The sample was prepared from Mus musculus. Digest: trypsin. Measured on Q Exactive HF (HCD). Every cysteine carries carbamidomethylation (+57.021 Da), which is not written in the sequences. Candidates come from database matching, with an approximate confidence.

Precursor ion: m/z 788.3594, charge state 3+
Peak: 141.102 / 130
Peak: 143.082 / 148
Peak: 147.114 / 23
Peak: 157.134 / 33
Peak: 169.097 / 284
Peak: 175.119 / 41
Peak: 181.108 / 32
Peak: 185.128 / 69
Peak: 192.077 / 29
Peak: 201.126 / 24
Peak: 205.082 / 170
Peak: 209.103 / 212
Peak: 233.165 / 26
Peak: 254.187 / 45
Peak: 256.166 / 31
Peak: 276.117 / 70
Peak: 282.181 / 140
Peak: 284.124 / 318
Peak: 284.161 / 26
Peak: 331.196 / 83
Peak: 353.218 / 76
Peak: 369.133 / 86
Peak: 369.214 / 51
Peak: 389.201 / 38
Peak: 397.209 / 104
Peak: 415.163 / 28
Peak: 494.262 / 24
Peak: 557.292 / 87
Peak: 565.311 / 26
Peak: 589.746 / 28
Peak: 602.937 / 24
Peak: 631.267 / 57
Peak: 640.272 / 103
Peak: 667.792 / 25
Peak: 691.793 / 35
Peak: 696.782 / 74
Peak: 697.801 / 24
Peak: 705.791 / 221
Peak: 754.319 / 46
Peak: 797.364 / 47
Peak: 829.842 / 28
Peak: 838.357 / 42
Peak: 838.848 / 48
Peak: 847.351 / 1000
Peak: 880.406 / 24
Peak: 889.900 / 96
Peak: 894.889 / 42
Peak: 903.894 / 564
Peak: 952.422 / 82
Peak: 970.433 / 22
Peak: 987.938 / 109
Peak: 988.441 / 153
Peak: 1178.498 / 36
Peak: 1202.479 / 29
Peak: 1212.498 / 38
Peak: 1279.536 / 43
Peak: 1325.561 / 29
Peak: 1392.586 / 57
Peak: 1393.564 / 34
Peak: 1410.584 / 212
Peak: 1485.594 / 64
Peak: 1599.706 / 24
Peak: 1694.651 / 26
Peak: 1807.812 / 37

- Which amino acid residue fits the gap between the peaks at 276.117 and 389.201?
  The residue matching the gap of 113.084 is leucine or isoleucine (L/I), residue mass 113.084.

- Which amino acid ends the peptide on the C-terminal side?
  The residue is aspartate (D).

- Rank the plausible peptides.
  AHCLSEVEHDTMPADLPAIAAD
How sure: 99%

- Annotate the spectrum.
  205.082 y2; 276.117 y3; 389.201 y4; 557.292 y6; 209.103 b2; 369.133 b3; 797.364 b7; 1178.498 b10; 589.746 b10++; 1279.536 b11; 640.272 b11++; 1410.584 b12; 705.791 b12++; 754.319 b13++; 847.351 b15++; 903.894 b16++; 952.422 b17++; 987.938 b18++; 631.267 b11-H2O++; 696.782 b12-H2O++; 894.889 b16-H2O++; 181.108 a2; 141.102 int. PA-CO; 143.082 int. AA; 157.134 int. AI-CO; 169.097 int. PA; 185.128 int. AI; 256.166 int. AIA; 282.181 int. LPA; 284.124 int. PAD; 353.218 int. PAIA; 397.209 int. PADL; 415.163 int. MPAD; 494.262 int. PADLP; 988.441 b18++ iso1

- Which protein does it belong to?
  Albumin (Alb, P07724), residues 311 to 332.